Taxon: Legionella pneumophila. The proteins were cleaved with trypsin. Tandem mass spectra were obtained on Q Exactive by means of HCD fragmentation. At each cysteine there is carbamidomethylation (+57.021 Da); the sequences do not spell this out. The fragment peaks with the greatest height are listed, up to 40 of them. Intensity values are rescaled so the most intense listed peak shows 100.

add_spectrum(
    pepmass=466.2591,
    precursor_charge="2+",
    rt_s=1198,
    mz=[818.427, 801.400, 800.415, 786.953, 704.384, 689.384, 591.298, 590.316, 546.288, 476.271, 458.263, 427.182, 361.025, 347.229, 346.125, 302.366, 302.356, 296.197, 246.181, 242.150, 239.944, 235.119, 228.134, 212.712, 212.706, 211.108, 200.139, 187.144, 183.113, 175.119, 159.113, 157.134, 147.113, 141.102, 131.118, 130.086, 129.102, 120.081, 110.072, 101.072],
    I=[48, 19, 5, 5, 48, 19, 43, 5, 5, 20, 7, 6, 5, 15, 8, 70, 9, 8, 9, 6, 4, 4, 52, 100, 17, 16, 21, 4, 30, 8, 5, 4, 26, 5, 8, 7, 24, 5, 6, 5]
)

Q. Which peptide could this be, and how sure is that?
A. LNIDETVK (99%)

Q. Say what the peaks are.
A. b2 = 228.134, y6 = 704.384, y7 = 818.427, y5 = 591.298, y1 = 147.113, y1-H2O = 129.102, a2 = 200.139, y4 = 476.271, y7-NH3 = 801.400, b2-NH3 = 211.108, y3 = 347.229, y2 = 246.181, internal-DET = 346.125, y1-NH3 = 130.086, y4-H2O = 458.263, y7-H2O = 800.415